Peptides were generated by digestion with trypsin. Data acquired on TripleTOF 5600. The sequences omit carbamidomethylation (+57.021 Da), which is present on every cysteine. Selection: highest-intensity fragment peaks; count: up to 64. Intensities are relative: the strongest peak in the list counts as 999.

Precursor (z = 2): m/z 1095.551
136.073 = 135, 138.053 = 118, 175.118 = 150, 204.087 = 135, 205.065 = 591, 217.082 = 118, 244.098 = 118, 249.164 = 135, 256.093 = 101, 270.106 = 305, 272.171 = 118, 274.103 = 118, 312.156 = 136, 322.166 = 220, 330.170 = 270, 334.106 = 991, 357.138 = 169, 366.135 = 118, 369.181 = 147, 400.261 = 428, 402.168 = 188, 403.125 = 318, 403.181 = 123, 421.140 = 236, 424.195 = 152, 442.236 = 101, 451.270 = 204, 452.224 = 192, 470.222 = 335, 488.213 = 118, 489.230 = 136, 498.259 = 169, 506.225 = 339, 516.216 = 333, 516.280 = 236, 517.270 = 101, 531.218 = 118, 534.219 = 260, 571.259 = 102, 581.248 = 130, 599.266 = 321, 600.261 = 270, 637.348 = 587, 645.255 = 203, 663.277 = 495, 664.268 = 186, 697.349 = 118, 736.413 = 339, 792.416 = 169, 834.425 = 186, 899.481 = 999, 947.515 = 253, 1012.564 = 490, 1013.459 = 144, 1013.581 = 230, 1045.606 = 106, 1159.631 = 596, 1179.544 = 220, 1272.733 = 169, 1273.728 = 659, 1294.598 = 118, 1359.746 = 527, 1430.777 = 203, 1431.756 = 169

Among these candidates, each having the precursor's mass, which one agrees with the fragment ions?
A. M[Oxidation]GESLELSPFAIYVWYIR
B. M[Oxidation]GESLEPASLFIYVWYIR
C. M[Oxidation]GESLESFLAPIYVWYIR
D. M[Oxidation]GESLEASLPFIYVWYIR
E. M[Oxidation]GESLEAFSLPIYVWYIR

M[Oxidation]GESLEPASLFIYVWYIR, labeled B. Count the b and y ions that match: 11 for A, 15 for B, 11 for C, 12 for D and 11 for E.

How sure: 99%
What each peak is:
mz,ion
175.12,y1
451.27,y3
637.35,y4
736.41,y5
899.48,y6
1012.56,y7
1159.63,y8
1272.73,y9
1359.75,y10
1430.78,y11
205.07,b2
334.11,b3
421.14,b4
534.22,b5
663.28,b6
403.13,b4-H2O
470.22,b5-CH4SO
516.22,b5-H2O
599.27,b6-CH4SO
645.26,b6-H2O
1013.46,b10-H2O
217.08,internal ES
256.09,internal GES-H2O
274.10,internal GES
312.16,internal ESL-H2O
330.17,internal ESL
516.28,internal PASLF
136.07,Y immonium